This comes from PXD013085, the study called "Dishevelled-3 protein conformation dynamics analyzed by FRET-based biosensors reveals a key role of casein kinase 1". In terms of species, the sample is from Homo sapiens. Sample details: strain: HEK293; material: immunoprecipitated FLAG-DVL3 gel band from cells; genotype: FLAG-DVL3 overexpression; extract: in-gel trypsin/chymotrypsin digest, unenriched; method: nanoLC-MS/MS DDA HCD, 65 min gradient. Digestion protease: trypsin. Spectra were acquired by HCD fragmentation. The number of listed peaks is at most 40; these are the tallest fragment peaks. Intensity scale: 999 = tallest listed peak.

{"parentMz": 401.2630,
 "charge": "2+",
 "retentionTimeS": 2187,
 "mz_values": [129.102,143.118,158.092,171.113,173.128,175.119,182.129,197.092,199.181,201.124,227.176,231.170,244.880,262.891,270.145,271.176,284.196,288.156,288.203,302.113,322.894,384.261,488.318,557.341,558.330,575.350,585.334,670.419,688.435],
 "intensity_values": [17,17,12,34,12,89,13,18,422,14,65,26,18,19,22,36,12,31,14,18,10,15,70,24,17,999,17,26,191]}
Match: LISSLLR - 98%
Molecular formula: C36H68N10O10
Calculated monoisotopic mass: 800.5120 Da
Explained intensity: 90%
Cleavages seen: 5 of 6
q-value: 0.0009
Residues the ladder does not order: S4-L5
Interpreted peaks:
* 158.092 = y1-NH3
* 173.128 = int(IS-CO)
* 175.119 = y1
* 199.181 = a2
* 201.124 = int(IS)
* 227.176 = b2
* 270.145 = int(ISS-H2O)
* 271.176 = y2-NH3
* 288.156 = int(ISS)
* 288.203 = y2
* 384.261 = y3-NH3
* 488.318 = y4
* 557.341 = y5-H2O
* 558.330 = y5-NH3
* 575.350 = y5
* 670.419 = y6-H2O
* 688.435 = y6